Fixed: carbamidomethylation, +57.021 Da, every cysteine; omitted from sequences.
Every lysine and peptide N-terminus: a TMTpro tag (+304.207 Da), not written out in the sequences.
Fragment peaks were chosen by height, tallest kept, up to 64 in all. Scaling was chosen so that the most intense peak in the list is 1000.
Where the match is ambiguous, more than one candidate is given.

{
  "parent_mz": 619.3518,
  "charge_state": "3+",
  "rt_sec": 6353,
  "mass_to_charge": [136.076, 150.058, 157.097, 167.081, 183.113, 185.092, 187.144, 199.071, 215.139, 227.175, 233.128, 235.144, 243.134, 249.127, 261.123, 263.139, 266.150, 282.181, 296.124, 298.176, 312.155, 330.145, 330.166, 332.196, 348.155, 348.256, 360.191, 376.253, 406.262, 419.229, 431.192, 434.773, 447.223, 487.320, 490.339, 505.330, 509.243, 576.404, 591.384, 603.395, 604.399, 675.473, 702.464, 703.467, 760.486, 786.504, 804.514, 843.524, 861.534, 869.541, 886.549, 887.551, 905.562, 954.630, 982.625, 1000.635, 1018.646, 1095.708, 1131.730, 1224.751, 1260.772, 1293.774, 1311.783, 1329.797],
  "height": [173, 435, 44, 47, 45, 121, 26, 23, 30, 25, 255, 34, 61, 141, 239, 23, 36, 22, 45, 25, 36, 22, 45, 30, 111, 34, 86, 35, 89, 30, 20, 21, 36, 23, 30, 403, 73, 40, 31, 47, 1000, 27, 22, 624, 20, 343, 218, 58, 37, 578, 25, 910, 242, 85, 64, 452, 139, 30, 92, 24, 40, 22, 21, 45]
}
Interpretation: TVVVTTILESPYVM [99%]
Modified residues: only the fixed ones; Monoisotopic mass: 1855.0337 Da; From protein: Glutamate receptor 2 (Gria2, P19491); Neutral mass: 1855.034 Da; Peptide ends: one end was not made by the enzyme
Marked peaks:
b3+: 604.40
b6-H2O+: 887.55
b4+: 703.47
b7-H2O+: 1000.64
y1+: 150.06
b2+: 505.33
b5-H2O+: 786.50
internal PY-CO: 233.13
b6+: 905.56
internal PY: 261.12
b5+: 804.51
imm Y: 136.08
y2+: 249.13
b7+: 1018.65
internal SP: 185.09
internal SPY: 348.16
b8+: 1131.73
b1+: 406.26
internal PYV: 360.19
y4+: 509.24
internal LE: 243.13
internal SP-H2O: 167.08
internal LES: 330.17
b10-H2O+: 1329.80
internal SP-CO: 157.10
b9+: 1260.77
a3+: 576.40
internal LES-H2O: 312.16
internal SPYV: 447.22
internal YV-CO: 235.14
internal TI: 215.14
a4+: 675.47
internal TI-CO: 187.14
internal IL: 227.18
internal YV: 263.14
b2-H2O+: 487.32
internal SPY-H2O: 330.15

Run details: The sample was prepared from Rattus norvegicus. Protein digestion was performed with trypsin. Acquisition instrument: Q Exactive HF.